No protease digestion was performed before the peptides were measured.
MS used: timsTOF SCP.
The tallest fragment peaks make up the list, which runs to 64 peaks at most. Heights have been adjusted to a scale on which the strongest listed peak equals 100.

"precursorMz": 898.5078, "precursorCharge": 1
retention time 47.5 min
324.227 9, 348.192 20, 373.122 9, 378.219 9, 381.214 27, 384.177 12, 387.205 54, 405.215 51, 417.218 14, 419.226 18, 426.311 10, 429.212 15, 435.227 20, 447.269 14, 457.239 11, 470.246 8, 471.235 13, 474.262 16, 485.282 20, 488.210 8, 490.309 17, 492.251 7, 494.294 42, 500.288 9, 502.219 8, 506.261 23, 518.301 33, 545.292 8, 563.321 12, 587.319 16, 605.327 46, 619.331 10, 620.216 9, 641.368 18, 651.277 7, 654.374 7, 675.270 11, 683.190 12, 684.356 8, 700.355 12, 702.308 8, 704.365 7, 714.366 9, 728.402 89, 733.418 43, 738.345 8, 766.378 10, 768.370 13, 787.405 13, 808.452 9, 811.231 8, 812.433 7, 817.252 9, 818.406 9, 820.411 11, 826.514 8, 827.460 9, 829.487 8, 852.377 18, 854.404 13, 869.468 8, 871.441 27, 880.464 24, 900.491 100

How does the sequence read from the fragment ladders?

With m/z 898.5078 and charge 1+, the precursor has a neutral mass of 897.501 Da.

Here is the y series, read from the C-terminus and starting from water plus a proton (19.018):
y? 381.214: +362.196 = a gap (residues unknown)
y? 494.294: +113.080 = L/I
y? 641.368: +147.074 = F
y? 728.402: +87.034 = S
y? 827.460: +99.058 = V
Subtracting the last y ion from MH+: 71.05 = A

The b-ion series, read from the N-terminus, with a start of 1.007 (one proton):
b? 405.215: +404.208 = a gap (residues unknown)
b? 518.301: +113.086 = L/I
b? 605.327: +87.026 = S
b? 733.418: +128.091 = K
What is left from the last b ion to MH+ less water: 147.08 = F

The peptide assignment is AVSFISKF, for which the calculated mass is 897.496 Da. These steps cannot tell L from I.

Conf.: 99%
Fragment matches: 381.214 -> y3, 494.294 -> y4, 641.368 -> y5, 728.402 -> y6, 827.460 -> y7, 405.215 -> b4, 518.301 -> b5, 605.327 -> b6, 733.418 -> b7, 387.205 -> b4-H2O, 500.288 -> b5-H2O, 587.319 -> b6-H2O, 490.309 -> a5, 348.192 -> internal SFI, 435.227 -> internal SFIS